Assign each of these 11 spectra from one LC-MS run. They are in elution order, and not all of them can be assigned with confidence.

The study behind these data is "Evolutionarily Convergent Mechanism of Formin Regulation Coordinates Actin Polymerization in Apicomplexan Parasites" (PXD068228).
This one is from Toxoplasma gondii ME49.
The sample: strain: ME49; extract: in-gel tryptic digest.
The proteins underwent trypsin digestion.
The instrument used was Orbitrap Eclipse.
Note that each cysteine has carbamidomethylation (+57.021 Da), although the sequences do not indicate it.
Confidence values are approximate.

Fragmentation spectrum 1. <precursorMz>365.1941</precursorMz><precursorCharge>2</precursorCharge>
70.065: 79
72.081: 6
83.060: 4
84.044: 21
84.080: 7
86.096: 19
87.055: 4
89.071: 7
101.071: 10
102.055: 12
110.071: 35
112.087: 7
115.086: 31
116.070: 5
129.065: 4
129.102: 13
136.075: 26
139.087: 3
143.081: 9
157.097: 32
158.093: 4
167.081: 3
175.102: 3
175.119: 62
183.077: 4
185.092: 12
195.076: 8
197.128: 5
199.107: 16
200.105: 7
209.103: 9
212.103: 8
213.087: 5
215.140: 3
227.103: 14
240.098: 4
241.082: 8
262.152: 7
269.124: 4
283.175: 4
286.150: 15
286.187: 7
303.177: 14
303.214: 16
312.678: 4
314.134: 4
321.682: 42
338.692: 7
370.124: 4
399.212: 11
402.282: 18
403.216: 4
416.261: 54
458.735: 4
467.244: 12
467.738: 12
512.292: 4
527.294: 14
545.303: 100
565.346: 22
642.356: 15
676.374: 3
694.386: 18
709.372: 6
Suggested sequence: no reliable match
Observed mass: 728.374 Da

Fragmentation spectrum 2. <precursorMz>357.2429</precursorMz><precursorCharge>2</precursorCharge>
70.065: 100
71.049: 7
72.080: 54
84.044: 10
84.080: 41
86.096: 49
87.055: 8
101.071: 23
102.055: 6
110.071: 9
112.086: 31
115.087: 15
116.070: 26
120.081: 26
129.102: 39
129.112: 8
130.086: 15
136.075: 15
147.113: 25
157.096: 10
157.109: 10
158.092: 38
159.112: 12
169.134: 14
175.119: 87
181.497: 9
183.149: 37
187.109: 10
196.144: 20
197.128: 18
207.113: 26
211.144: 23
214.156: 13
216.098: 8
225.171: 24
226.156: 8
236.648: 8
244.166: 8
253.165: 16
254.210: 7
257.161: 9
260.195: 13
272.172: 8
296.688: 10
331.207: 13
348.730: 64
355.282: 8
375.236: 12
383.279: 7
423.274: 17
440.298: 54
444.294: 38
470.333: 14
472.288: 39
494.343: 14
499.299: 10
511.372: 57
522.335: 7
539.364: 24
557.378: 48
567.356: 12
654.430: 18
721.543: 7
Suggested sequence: unknown
Observed mass: 712.471 Da

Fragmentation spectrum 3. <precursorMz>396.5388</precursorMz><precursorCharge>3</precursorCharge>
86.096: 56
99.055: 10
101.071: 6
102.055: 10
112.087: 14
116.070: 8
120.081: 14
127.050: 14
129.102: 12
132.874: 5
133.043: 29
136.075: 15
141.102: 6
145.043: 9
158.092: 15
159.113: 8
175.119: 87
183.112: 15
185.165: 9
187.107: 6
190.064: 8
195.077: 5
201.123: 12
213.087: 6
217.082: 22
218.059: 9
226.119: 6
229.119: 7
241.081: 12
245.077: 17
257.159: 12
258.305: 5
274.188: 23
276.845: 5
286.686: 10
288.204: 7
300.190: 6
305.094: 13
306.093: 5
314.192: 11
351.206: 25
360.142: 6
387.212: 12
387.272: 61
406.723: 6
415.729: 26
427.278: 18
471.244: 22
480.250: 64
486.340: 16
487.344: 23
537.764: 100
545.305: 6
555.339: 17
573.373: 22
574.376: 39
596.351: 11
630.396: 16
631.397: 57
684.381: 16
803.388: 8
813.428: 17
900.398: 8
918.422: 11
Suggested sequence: LDEEEQLRR
Conf.: very strong, 98%
Observed mass: 1186.595 Da
Peak assignments: [(86.096, "imm L/I"), (101.071, "imm Q"), (102.055, "imm E"), (112.087, "imm R-NH3"), (158.092, "y1-NH3"), (175.119, "y1"), (201.123, "a2"), (217.082, "internal DE-CO"), (229.119, "b2"), (245.077, "internal DE"), (286.686, "y4^2"), (314.192, "y2-NH3"), (351.206, "y5^2"), (406.723, "y6-H2O^2"), (415.729, "y6^2"), (427.278, "y3-NH3"), (471.244, "y7-H2O^2"), (480.250, "y7^2"), (537.764, "y8^2"), (555.339, "y4-NH3"), (684.381, "y5-NH3"), (813.428, "y6-NH3")]

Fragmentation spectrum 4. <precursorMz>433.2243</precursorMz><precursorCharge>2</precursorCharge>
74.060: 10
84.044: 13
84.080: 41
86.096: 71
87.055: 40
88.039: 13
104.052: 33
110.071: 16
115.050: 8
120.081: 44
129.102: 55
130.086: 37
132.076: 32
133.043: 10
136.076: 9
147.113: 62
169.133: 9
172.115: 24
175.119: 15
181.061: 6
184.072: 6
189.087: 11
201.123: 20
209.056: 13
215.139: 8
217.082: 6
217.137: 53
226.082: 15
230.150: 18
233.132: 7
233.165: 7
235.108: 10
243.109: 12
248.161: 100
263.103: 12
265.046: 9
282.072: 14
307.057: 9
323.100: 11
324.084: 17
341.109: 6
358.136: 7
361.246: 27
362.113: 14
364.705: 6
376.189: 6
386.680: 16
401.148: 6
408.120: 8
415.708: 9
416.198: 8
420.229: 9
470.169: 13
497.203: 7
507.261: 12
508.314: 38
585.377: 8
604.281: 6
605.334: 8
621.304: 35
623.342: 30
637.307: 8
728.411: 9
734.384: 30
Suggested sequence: NQDFITK
Conf.: very strong, 99%
Observed mass: 864.434 Da
Peak assignments: [(74.060, "imm T"), (84.044, "imm Q-NH3"), (84.080, "imm K-NH3"), (86.096, "imm L/I"), (87.055, "a1"), (88.039, "imm D"), (120.081, "imm F"), (129.102, "y1-H2O"), (130.086, "y1-NH3"), (147.113, "y1"), (215.139, "internal IT"), (226.082, "b2-NH3"), (230.150, "y2-H2O"), (235.108, "internal DF-CO"), (243.109, "b2"), (248.161, "y2"), (263.103, "internal DF"), (341.109, "b3-NH3"), (358.136, "b3"), (361.246, "y3"), (376.189, "internal DFI"), (508.314, "y4"), (605.334, "y5-H2O"), (623.342, "y5")]

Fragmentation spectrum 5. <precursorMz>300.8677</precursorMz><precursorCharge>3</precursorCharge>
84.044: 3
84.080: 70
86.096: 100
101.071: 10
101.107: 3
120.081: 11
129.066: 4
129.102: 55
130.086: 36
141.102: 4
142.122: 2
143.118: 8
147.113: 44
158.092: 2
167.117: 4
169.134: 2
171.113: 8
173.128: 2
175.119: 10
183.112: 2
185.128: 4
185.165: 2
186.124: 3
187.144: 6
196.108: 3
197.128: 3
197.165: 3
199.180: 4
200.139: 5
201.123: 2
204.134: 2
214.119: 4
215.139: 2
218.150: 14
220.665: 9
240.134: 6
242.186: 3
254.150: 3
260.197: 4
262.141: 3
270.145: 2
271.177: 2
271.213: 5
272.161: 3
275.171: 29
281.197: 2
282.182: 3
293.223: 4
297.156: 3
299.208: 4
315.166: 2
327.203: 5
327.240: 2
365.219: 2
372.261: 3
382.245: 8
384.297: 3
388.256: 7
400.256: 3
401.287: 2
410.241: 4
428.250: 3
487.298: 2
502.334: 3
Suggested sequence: LKGLTLGAK
Conf.: strong, 85%
Observed mass: 899.581 Da
Peak assignments: [(84.080, "imm K-NH3"), (86.096, "imm L/I"), (101.071, "internal GA-CO"), (101.107, "imm K"), (129.066, "internal GA"), (129.102, "y1-H2O"), (130.086, "y1-NH3"), (141.102, "b3-H2O^2"), (143.118, "internal GL-CO"), (147.113, "y1"), (171.113, "internal GL"), (186.124, "internal KG"), (187.144, "internal LT-CO"), (197.128, "internal LT-H2O"), (200.139, "y2-H2O"), (201.123, "y2-NH3"), (215.139, "internal LT"), (218.150, "y2"), (242.186, "b2"), (254.150, "internal GLT-H2O"), (271.213, "a3"), (272.161, "internal GLT"), (275.171, "y3"), (281.197, "b3-H2O"), (282.182, "b3-NH3"), (299.208, "b3"), (388.256, "y4"), (400.256, "internal KGLT")]

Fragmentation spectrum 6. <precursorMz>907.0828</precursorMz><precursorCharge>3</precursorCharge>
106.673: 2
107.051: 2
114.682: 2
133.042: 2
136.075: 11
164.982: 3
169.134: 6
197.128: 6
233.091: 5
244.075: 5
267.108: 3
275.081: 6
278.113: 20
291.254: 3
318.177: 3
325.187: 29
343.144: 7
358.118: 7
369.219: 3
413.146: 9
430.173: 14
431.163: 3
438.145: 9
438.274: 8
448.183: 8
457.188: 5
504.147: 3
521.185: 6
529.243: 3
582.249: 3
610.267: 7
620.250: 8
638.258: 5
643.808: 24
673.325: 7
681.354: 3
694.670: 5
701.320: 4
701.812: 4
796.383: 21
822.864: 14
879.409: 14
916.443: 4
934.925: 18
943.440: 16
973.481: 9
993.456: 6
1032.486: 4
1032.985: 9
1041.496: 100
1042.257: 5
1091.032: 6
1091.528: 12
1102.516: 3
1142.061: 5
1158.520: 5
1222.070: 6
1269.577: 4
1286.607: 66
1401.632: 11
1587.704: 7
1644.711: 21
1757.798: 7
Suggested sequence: YNCTVPVQLGGEDPSEGSRPGGGSGGGK
Conf.: very strong, 99%
Observed mass: 2718.227 Da
Peak assignments: [(133.042, "imm C(cam)"), (136.075, "imm Y"), (169.134, "internal VP-CO"), (197.128, "internal VP"), (275.081, "internal NC"), (278.113, "b2"), (318.177, "y4"), (325.187, "internal PVQ"), (438.145, "b3"), (438.274, "internal PVQL"), (521.185, "b4-H2O"), (610.267, "a5"), (620.250, "b5-H2O"), (638.258, "b5"), (643.808, "y15^2"), (673.325, "y9"), (701.320, "y16^2"), (822.864, "y19^2"), (879.409, "y20^2"), (934.925, "y21-NH3^2"), (943.440, "y21^2"), (973.481, "y12"), (1032.486, "y23-H2O^2"), (1032.985, "y23-NH3^2"), (1041.496, "y23^2"), (1091.032, "y24^2"), (1091.528, "y24^2+i"), (1102.516, "y13"), (1269.577, "y15-NH3"), (1286.607, "y15"), (1401.632, "y16"), (1587.704, "y18"), (1644.711, "y19"), (1757.798, "y20")]

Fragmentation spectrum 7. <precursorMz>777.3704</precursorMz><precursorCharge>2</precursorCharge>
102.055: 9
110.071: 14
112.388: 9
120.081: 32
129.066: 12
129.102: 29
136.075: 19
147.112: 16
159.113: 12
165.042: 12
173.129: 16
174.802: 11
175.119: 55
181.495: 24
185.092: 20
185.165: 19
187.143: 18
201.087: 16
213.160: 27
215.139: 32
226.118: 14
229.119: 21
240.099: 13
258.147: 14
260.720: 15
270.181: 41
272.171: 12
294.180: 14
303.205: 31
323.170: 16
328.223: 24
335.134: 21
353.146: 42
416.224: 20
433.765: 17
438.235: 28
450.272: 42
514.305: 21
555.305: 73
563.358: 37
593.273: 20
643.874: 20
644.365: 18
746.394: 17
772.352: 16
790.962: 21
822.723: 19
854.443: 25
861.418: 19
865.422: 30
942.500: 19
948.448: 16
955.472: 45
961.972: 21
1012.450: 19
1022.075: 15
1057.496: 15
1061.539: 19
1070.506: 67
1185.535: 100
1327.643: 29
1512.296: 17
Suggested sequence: EPSGLDTGNQPPWR
Conf.: strong, 90%
Observed mass: 1552.726 Da
Peak assignments: [(102.055, "a1"), (175.119, "y1"), (258.147, "internal SGL"), (323.170, "internal QPP"), (353.146, "b4-H2O"), (555.305, "y4"), (955.472, "y8"), (1070.506, "y9"), (1327.643, "y12")]

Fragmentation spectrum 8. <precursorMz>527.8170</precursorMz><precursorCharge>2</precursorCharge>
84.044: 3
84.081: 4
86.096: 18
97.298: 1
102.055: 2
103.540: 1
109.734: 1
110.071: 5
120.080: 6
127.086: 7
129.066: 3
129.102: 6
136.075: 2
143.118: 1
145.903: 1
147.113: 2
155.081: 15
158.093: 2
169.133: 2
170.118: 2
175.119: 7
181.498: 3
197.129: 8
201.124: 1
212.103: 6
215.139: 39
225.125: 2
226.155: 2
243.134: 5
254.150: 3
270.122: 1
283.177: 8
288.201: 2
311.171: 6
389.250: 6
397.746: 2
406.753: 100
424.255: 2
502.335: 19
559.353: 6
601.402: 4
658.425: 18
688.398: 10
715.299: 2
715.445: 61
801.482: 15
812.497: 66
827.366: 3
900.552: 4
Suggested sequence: EIPGGVLTLR
Conf.: very strong, 99%
Observed mass: 1053.619 Da
Peak assignments: [(84.044, "imm E-H2O"), (86.096, "imm L/I"), (102.055, "a1"), (158.093, "y1-NH3"), (175.119, "y1"), (212.103, "internal PGG"), (215.139, "a2"), (225.125, "b2-H2O"), (243.134, "b2"), (288.201, "y2"), (311.171, "internal PGGV"), (389.250, "y3"), (397.746, "y8-H2O^2"), (406.753, "y8^2"), (424.255, "internal PGGVL"), (502.335, "y4"), (601.402, "y5"), (658.425, "y6"), (715.445, "y7"), (812.497, "y8")]
Probably co-isolated: GPVLESIIAR, charge 2, m/z 527.82; its peaks: b2 155.081, b3 254.150, y5 559.353, y6 688.398, y7 801.482, y8 900.552

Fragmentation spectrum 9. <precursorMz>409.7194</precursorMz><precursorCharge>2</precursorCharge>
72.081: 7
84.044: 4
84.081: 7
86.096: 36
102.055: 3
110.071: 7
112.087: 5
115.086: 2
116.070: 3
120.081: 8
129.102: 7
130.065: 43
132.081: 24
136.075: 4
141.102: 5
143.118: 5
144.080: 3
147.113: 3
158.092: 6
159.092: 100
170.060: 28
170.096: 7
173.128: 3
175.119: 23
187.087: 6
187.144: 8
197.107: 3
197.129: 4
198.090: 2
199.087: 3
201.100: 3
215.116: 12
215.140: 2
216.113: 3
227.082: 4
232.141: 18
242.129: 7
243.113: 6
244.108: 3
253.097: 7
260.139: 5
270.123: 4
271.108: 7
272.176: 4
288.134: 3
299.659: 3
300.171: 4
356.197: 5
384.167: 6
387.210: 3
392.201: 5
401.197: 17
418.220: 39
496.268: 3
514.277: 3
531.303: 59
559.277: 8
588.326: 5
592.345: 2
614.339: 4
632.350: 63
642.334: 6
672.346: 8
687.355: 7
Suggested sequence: no confident match
Observed mass: 817.424 Da

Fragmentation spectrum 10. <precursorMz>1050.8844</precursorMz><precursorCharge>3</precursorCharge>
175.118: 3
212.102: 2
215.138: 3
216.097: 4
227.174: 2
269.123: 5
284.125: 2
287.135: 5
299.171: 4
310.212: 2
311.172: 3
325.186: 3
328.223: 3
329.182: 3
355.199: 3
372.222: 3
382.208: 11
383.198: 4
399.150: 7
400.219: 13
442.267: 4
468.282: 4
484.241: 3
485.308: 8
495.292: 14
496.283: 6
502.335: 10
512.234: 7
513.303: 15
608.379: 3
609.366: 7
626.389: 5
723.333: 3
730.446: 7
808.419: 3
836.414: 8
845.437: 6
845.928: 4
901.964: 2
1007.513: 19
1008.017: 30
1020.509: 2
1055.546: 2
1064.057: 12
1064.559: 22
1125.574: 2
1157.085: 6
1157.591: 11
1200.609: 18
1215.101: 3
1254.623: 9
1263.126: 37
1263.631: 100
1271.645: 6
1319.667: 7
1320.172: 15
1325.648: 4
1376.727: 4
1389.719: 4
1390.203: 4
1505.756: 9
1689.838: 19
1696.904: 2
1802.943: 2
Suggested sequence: IANTLIPDADLPNLPSPHAPEEDLDLTLR
Conf.: very strong, 99%
Observed mass: 3149.631 Da
Peak assignments: [(175.118, "y1"), (212.102, "internal PN"), (215.138, "internal TL"), (216.097, "internal NT"), (227.174, "internal LI"), (269.123, "internal ANT-H2O"), (284.125, "internal PDA"), (287.135, "internal ANT"), (299.171, "b3"), (310.212, "internal TLI-H2O"), (311.172, "internal NTL-H2O"), (325.186, "internal LPN"), (328.223, "internal TLI"), (329.182, "internal NTL"), (372.222, "y3-NH3"), (382.208, "b4-H2O"), (399.150, "internal PDAD"), (400.219, "b4"), (442.267, "internal NTLI"), (485.308, "y4-NH3"), (495.292, "b5-H2O"), (496.283, "b5-NH3"), (502.335, "y4"), (512.234, "internal PDADL"), (513.303, "b5"), (608.379, "b6-H2O"), (609.366, "b6-NH3"), (626.389, "b6"), (730.446, "y6"), (836.414, "y15-H2O^2"), (901.964, "y16^2"), (1007.513, "y18^2"), (1008.017, "y18^2+i"), (1055.546, "y19-NH3^2"), (1064.057, "y19^2"), (1064.559, "y19^2+i"), (1157.085, "y21^2"), (1157.591, "y21^2+i"), (1200.609, "y10"), (1254.623, "y11-NH3"), (1263.126, "y23^2"), (1263.631, "y23^2+i"), (1271.645, "y11"), (1319.667, "y24^2"), (1320.172, "y24^2+i"), (1505.756, "y13"), (1689.838, "y15"), (1802.943, "y16")]

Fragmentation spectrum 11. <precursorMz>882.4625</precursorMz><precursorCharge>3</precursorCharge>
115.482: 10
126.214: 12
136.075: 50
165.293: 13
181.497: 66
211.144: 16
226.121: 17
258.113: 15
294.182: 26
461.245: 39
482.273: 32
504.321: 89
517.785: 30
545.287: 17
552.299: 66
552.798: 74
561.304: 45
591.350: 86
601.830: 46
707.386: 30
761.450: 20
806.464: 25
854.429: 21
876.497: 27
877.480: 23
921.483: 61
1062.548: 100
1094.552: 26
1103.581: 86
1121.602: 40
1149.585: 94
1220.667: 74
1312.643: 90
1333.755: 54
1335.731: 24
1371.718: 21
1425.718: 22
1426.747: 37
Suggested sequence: RPDLPQVDLSVLYSGEDAVSPLFK
Conf.: very strong, 99%
Observed mass: 2644.366 Da
Peak assignments: [(136.075, "imm Y"), (211.144, "internal LP"), (226.121, "internal PQ"), (294.182, "y2"), (461.245, "b8^2"), (482.273, "b4"), (504.321, "y4"), (517.785, "b9^2"), (552.299, "b10-H2O^2"), (552.798, "b10-NH3^2"), (561.304, "b10^2"), (591.350, "y5"), (601.830, "b11-H2O^2"), (707.386, "b6"), (761.450, "y7"), (806.464, "b7"), (876.497, "y8"), (921.483, "b8"), (1062.548, "y10"), (1103.581, "b10-H2O"), (1121.602, "b10"), (1149.585, "y11"), (1220.667, "b11"), (1312.643, "y12"), (1333.755, "b12"), (1425.718, "y13")]